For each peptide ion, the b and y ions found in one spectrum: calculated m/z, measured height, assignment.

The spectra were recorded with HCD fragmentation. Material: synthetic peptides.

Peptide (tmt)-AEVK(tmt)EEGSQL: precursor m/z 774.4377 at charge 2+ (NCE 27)
260.160 5 = y2
301.207 16 = b1
347.193 1 = y3
404.214 2 = y4
430.250 23 = b2
508.313 27 = b5^2
529.318 10 = b3
533.257 2 = y5
572.834 67 = b6^2
601.345 16 = b7^2
644.861 33 = b8^2
662.299 2 = y6
708.890 100 = b9^2
886.576 3 = b4
1015.619 2 = b5
1019.557 4 = y7
1118.625 5 = y8
1144.661 2 = b6
1247.668 4 = y9
1288.715 2 = b8

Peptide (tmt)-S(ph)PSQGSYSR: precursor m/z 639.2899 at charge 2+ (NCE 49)
175.119 100 = y1
262.151 25 = y2
397.169 28 = b1
425.214 13 = y3
494.221 14 = b2
512.246 10 = y4
569.268 32 = y5
697.326 16 = y6
766.333 11 = b5
784.358 29 = y7
881.411 62 = y8

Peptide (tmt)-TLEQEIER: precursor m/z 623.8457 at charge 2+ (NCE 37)
175.119 100 = y1
304.162 6 = y2
331.218 26 = b1
417.246 29 = y3
444.302 23 = b2
546.288 6 = y4
573.345 52 = b3
674.347 29 = y5
701.403 42 = b4
803.389 16 = y6
830.446 87 = b5
916.473 29 = y7
943.530 23 = b6
1072.572 29 = b7

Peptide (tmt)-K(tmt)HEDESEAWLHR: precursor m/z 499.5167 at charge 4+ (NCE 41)
156.593 5 = y2^2
175.119 88 = y1
294.218 11 = b1^2
312.178 44 = y2
323.524 35 = b4^3
362.747 33 = b2^2
366.538 9 = b5^3
425.262 56 = y3
427.268 21 = b3^2
484.782 100 = b4^2
549.303 51 = b5^2
587.428 5 = b1
592.819 38 = b6^2
611.341 36 = y4
657.341 46 = b7^2
682.378 21 = y5
692.859 13 = b8^2
811.421 12 = y6

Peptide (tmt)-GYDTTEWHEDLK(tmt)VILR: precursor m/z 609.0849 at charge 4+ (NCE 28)
175.119 15 = y1
429.310 4 = y5^2
451.280 43 = y9^3
485.852 26 = y6^2
513.307 60 = y10^3
543.366 31 = y7^2
556.321 5 = y11^3
565.282 28 = b3
590.003 5 = y12^3
607.887 100 = y8^2
623.686 40 = y13^3
645.328 9 = b12^3
666.330 13 = b4
674.804 9 = b9^2
676.417 83 = y9^2
678.351 13 = b13^3
716.046 6 = b14^3
716.383 11 = y15^3
732.317 9 = b10^2
753.740 8 = b15^3
767.377 10 = b5
769.456 30 = y10^2
833.978 8 = y11^2
896.420 35 = b6
1082.499 10 = b7

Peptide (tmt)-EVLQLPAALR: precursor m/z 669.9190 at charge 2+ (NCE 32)
175.119 39 = y1
288.203 3 = y2
359.213 43 = b1
430.277 12 = y4
458.281 36 = b2
527.330 32 = y5
571.365 28 = b3
640.414 24 = y6
699.424 76 = b4
768.473 32 = y7
812.508 100 = b5
881.557 59 = y8
909.561 2 = b6
980.625 72 = y9
1051.635 23 = b8
1164.719 20 = b9

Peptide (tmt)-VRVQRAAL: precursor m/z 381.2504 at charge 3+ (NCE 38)
132.102 100 = y1
203.139 30 = y2
243.174 73 = b2^2
292.708 39 = b3^2
329.239 73 = b1
356.737 70 = b4^2
407.256 18 = y7^2
430.277 30 = y4
434.788 9 = b5^2
470.306 9 = b6^2
558.336 52 = y5
584.408 9 = b3
657.404 36 = y6
712.467 18 = b4

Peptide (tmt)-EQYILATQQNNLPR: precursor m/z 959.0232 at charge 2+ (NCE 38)
175.119 19 = y1
272.172 47 = y2
359.213 97 = b1
385.256 17 = y3
487.271 98 = b2
499.299 13 = y4
613.342 9 = y5
650.335 100 = b3
741.400 9 = y6
763.419 76 = b4
869.459 10 = y7
876.503 48 = b5
947.540 34 = b6
970.506 19 = y8
1041.544 28 = y9
1048.588 10 = b7
1154.628 32 = y10
1176.646 3 = b8
1267.712 16 = y11
1304.705 2 = b9
1418.748 1 = b10
1430.775 11 = y12
1532.791 1 = b11
1558.834 10 = y13

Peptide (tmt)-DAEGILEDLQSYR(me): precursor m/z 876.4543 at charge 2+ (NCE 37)
189.135 68 = y1
345.197 100 = b1
352.198 11 = y2
416.234 37 = b2
439.230 10 = y3
545.277 55 = b3
567.289 7 = y4
602.298 60 = b4
680.373 89 = y5
715.382 73 = b5
795.400 18 = y6
828.466 27 = b6
924.442 10 = y7
957.509 16 = b7
1037.526 15 = y8
1072.536 54 = b8
1150.610 3 = y9
1185.620 11 = b9
1207.632 18 = y10
1313.679 4 = b10
1336.674 5 = y11
1400.711 3 = b11
1407.711 17 = y12

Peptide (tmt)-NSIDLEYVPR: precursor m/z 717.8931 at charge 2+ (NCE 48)
175.119 30 = y1
272.172 43 = y2
344.213 23 = b1
371.240 5 = y3
431.245 30 = b2
534.303 20 = y4
544.329 12 = b3
659.356 100 = b4
663.346 3 = y5
772.440 25 = b5
776.430 21 = y6
891.457 3 = y7
901.483 27 = b6
1064.546 2 = b7
1091.573 1 = y9

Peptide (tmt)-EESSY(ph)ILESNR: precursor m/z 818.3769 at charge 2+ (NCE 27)
175.119 41 = y1
289.162 14 = y2
359.213 41 = b1
376.194 100 = y3
488.255 52 = b2
505.237 21 = y4
575.287 16 = b3
618.321 7 = y5
662.319 8 = b4
731.405 10 = y6
905.349 17 = b5
974.434 9 = y7
1018.433 22 = b6
1061.466 7 = y8
1131.517 18 = b7
1148.498 33 = y9
1260.560 54 = b8
1277.541 15 = y10
1347.592 9 = b9
1461.635 13 = b10

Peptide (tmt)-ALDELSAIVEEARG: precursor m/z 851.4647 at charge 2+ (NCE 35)
232.140 4 = y2
301.207 72 = b1
303.178 77 = y3
414.291 27 = b2
432.220 32 = y4
529.318 100 = b3
561.263 8 = y5
658.361 43 = b4
660.331 11 = y6
771.445 22 = b5
773.415 11 = y7
813.949 11 = b13^2
844.452 15 = y8
858.477 21 = b6
929.514 45 = b7
931.484 25 = y9
1042.598 26 = b8
1044.568 25 = y10
1141.667 8 = b9
1173.611 43 = y11
1270.709 7 = b10
1288.638 20 = y12
1399.752 6 = b11
1401.722 19 = y13